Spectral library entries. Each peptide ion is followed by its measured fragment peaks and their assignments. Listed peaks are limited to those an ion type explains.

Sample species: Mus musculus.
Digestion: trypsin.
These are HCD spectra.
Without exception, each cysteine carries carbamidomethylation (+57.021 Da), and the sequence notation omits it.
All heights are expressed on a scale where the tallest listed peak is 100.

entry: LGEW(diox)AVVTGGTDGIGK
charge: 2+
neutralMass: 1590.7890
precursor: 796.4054
masses: [102.056, 129.103, 143.118, 147.113, 171.113, 187.072, 204.135, 290.114, 300.156, 374.240, 389.182, 401.146, 405.141, 419.157, 476.178, 518.226, 561.267, 589.263, 647.338, 660.336, 688.332, 704.358, 787.399, 805.406, 886.464, 904.475, 1003.544, 1074.580]
heights: [13, 17, 9, 8, 20, 12, 30, 14, 12, 29, 14, 9, 32, 10, 24, 16, 15, 21, 12, 18, 11, 46, 11, 100, 10, 98, 56, 21]
label: ["imm E", "y1-18", "a2", "y1", "b2", "int. GE", "y2", "int. W(diox)A", "b3", "y4", "int. W(diox)AV", "int. EW(diox)A-18", "int. GEW(diox)", "int. EW(diox)A", "int. GEW(diox)A", "b4", "a5", "b5", "y7", "a6", "b6", "y8", "b7", "y9", "y10-18", "y10", "y11", "y12"]
Reliability: probable

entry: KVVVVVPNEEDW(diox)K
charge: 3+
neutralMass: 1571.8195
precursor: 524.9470
masses: [129.103, 147.113, 298.213, 310.213, 341.146, 348.156, 365.182, 426.308, 466.685, 475.199, 480.209, 585.215, 609.253, 624.445, 738.295, 852.338, 932.363, 949.391]
heights: [72, 36, 34, 26, 33, 26, 52, 66, 28, 100, 35, 31, 32, 65, 53, 72, 27, 98]
label: ["y1-18", "y1", "int. VVV", "b3-17", "int. PNE", "y2-17", "y2", "b4", "y7-17^2", "y7^2", "y3", "int. PNEED", "y4", "b6", "y5", "y6", "y7-17", "y7"]
Reliability: probable